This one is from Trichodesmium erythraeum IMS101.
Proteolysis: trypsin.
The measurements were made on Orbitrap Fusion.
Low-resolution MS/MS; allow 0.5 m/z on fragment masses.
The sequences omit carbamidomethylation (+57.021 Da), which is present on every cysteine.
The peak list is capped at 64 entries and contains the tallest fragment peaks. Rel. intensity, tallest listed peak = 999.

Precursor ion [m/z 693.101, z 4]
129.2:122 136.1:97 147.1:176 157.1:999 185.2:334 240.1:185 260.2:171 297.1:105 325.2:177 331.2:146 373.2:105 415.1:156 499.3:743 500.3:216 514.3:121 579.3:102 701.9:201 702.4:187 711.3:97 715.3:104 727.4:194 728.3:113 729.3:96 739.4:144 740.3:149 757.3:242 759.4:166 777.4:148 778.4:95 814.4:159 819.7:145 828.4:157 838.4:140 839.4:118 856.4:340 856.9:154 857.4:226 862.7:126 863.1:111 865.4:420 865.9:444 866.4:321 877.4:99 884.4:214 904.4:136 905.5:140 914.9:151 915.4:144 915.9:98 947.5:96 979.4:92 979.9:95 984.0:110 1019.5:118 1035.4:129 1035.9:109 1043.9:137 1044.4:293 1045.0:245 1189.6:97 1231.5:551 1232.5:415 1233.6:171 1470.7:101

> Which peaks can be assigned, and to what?
147.1 → y_1 +K
260.2 → y_2 +I
331.2 → y_3 +A
499.3 → y_5 +PA
715.3 → y_7 +TD
814.4 → y_8 +V
1189.6 → y_11 +EFV
701.9 → y_13++ +GR
759.4 → y_14++ +D
865.9 → y_16++ +PD
914.9 → y_17++ +V
984.0 → y_18++ +H
819.7 → y_23+++
862.7 → y_24+++ +E
185.2 → b_2 +AI
157.1 → a_2
856.4 → y_16-H2O++ or y_24-H2O+++
136.1 → immonium Y
500.3 → y_5 iso1

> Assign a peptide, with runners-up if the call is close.
AIEGGVYNHVPDDGREFVVTDPAAIK [0.99]

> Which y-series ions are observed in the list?
y1, y2, y3, y5, y7, y8, y11, y13, y14, y16, y17, y18, y23 and y24.

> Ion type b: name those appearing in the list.
b2.

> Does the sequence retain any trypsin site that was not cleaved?
It contains 1, located after R15.